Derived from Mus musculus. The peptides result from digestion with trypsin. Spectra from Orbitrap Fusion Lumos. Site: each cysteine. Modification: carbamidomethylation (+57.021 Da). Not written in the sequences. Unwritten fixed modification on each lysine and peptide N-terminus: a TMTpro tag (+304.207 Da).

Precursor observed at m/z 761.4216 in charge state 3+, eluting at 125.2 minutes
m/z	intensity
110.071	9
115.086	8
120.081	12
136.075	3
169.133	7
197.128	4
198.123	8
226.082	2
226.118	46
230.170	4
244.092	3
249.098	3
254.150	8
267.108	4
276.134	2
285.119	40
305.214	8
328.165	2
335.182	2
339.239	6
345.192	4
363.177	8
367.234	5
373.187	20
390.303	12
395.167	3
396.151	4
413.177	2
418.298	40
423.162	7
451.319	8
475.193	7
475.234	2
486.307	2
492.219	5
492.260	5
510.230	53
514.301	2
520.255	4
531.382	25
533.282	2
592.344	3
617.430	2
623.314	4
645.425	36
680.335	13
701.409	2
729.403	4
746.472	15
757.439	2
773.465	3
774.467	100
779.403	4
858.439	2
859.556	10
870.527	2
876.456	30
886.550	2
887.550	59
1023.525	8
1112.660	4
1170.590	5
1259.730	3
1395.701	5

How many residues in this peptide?
17 residues.

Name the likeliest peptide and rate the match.
IINELPQFFPVGLPQHE 0.99

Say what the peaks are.
285.12 [y2 +HE], 413.18 [y3 +Q], 510.23 [y4 +P], 623.31 [y5 +L], 680.34 [y6 +G], 779.40 [y7 +V], 876.46 [y8 +P], 1023.53 [y9 +F], 1170.59 [y10 +F], 1395.70 [y12 +PQ], 418.30 [b1 +I], 531.38 [b2 +I], 645.43 [b3 +N], 774.47 [b4 +E], 887.55 [b5 +L], 1112.66 [b7 +PQ], 1259.73 [b8 +F], 267.11 [y2-H2O], 395.17 [y3-H2O], 396.15 [y3-NH3], 492.22 [y4-H2O], 858.44 [y8-H2O], 757.44 [b4-NH3], 870.53 [b5-NH3], 390.30 [a1], 617.43 [a3], 746.47 [a4], 859.56 [a5], 169.13 [int. PV-CO], 197.13 [int. PV], 198.12 [int. PQ-CO], 226.08 [int. NE-H2O], 226.12 [int. PQ], 244.09 [int. NE], 254.15 [int. PVG], 276.13 [int. QF], 363.18 [int. PQH], 367.23 [int. PVGL], 373.19 [int. PQF], 520.26 [int. PQFF], 592.34 [int. PVGLPQ], 110.07 [imm. H], 120.08 [imm. F], 305.21 [tag ion]

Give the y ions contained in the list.
y2, y3, y4, y5, y6, y7, y8, y9, y10 and y12.

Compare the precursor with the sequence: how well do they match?
Calculation gives m/z 761.4217, hence an error of -0.1 ppm.

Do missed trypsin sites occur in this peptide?
Missed sites: 0.

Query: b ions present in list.
b1, b2, b3, b4, b5, b7 and b8.